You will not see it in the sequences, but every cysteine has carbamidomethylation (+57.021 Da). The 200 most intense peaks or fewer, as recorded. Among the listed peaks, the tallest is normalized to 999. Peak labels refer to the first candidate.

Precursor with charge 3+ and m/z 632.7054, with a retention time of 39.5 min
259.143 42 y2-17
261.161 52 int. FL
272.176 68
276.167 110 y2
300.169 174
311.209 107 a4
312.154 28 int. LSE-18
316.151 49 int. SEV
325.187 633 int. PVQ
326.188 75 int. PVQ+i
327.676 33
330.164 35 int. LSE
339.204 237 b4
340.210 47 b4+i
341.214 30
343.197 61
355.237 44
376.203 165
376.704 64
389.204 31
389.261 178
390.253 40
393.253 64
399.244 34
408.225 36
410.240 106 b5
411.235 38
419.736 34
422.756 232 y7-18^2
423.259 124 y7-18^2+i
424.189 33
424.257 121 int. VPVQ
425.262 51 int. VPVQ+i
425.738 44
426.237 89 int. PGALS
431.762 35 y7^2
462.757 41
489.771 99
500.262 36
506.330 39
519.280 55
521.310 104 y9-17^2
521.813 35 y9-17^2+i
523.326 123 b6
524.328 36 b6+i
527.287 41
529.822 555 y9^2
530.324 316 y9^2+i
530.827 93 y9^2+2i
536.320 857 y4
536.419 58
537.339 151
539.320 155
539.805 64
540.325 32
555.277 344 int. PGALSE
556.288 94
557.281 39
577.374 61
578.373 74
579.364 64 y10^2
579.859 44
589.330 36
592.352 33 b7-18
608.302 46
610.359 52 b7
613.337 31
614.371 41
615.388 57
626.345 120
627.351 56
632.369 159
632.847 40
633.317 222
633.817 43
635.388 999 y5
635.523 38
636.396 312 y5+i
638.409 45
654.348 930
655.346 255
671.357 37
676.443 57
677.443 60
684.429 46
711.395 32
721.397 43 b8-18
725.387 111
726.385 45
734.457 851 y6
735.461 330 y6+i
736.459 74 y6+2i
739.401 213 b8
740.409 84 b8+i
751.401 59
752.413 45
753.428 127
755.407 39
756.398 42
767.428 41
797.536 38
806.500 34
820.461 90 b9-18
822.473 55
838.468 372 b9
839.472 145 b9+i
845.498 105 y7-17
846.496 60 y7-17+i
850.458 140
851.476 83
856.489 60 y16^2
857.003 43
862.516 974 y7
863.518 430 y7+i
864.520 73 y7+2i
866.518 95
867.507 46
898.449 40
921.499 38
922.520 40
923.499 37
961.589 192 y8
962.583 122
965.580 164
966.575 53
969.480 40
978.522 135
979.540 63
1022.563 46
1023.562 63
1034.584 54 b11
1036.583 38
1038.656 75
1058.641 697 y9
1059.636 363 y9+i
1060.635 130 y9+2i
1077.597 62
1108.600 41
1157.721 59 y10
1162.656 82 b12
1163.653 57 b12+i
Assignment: LAPGALSEVPVQVVFLTR (confident, 99%)
Modified residues: none; Precursor error: +3.3 ppm; Matched intensity: 63%; Protein: FeS assembly protein SufD (sufD, Q1DD58); Residues: 160-177; Organism: Myxococcus xanthus; Observed mass: 1895.094 Da; Stretches of unproven order: L1-A2, P3-G4, F15-L16, T17-R18

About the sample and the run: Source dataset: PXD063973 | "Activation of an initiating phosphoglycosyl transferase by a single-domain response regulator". The sample was sourced from Myxococcus xanthus DK 1622. Conditions of this sample: strain: DK1622 background; material: cells. Digestion was done with trypsin. The mass spectrometer used was Orbitrap Exploris 480, with HCD as the fragmentation method.